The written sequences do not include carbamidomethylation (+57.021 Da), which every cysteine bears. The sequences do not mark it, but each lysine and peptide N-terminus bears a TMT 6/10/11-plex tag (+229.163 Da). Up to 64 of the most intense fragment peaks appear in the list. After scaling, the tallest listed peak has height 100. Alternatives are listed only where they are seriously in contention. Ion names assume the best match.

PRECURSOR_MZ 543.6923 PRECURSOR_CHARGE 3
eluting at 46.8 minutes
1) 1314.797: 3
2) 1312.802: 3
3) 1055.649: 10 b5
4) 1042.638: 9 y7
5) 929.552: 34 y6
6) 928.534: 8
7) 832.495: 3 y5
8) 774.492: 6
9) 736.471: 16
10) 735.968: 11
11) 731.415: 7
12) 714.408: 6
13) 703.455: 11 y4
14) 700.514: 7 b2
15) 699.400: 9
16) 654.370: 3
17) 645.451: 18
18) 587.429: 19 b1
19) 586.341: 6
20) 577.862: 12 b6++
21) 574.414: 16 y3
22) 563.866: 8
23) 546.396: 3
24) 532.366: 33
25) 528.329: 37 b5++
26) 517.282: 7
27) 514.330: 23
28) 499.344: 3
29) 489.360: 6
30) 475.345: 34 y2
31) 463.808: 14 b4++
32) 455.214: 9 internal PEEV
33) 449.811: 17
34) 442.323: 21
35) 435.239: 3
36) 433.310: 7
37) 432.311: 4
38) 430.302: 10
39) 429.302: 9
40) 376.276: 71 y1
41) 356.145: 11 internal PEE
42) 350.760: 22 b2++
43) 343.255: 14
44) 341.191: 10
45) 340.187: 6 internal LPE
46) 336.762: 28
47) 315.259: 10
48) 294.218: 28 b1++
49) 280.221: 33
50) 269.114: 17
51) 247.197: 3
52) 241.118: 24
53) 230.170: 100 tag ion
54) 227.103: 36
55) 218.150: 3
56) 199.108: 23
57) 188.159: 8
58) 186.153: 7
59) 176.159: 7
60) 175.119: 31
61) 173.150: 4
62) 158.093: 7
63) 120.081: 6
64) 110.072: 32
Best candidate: KLPEEVVK
P(correct): 99%
Alternative assignments: n/a
PTMs: only the fixed ones
Elemental formula: C67[13C]12H136N13[15N]3O19
Precursor error: +4.3 ppm
Share of listed intensity explained: 45%
Bonds covered: 7 of 7
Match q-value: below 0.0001
Organism: Mus musculus
Precursor neutral mass: 1628.055 Da

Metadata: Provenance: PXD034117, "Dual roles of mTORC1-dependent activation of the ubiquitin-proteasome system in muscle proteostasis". The sample was sourced from Mus musculus. Sample conditions: material: skeletal muscle. The digest was prepared with trypsin. What were the spectra measured on? Q Exactive HF.